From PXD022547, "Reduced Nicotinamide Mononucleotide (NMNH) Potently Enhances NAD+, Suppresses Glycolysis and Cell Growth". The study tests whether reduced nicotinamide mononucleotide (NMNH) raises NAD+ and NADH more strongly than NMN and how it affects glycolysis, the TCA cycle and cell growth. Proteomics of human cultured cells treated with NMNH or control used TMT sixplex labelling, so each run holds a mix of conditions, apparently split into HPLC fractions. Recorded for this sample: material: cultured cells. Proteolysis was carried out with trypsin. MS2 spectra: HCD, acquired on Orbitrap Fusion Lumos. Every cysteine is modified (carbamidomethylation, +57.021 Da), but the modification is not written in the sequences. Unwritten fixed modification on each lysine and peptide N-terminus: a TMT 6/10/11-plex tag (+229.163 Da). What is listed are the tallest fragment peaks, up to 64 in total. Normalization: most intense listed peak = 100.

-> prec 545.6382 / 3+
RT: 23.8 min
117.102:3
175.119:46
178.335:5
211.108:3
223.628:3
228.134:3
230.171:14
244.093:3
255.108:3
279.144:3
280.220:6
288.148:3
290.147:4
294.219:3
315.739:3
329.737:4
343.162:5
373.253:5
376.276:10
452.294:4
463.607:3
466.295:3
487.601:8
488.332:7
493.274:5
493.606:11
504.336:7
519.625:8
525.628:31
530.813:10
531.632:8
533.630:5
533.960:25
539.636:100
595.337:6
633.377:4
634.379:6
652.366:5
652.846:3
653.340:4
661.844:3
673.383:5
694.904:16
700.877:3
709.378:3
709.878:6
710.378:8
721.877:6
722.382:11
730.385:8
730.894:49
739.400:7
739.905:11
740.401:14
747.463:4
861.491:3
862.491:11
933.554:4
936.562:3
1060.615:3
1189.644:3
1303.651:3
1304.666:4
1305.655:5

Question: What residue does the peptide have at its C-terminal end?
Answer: Arginine (R)

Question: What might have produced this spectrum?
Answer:
#1 KASWEERDR: 99%

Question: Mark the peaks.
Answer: 175.12 = y1 | 223.63 = y3++ | 230.17 = intact tag | 279.14 = y4-H2O++ | 288.15 = y4++ | 290.15 = y2 | 294.22 = b1++ | 329.74 = b2++ | 373.25 = b3++ | 466.30 = b4++ | 530.81 = b5++ | 539.64 = precursor-H2O+++ | 595.34 = b6++ | 673.38 = b7++ | 722.38 = b8-NH3++ | 730.89 = b8++ | 1060.62 = b5

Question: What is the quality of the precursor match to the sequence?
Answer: The m/z calculates to 545.6387, so the error is -0.9 ppm.

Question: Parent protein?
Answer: Small ribosomal subunit protein mS22 (MRPS22, P82650), residues 183 to 191.

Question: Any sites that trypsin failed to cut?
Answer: Missed sites: 2, after K1 and R7.

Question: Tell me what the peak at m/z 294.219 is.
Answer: m/z 294.219 = b1++; the first residue (K), charge 2+.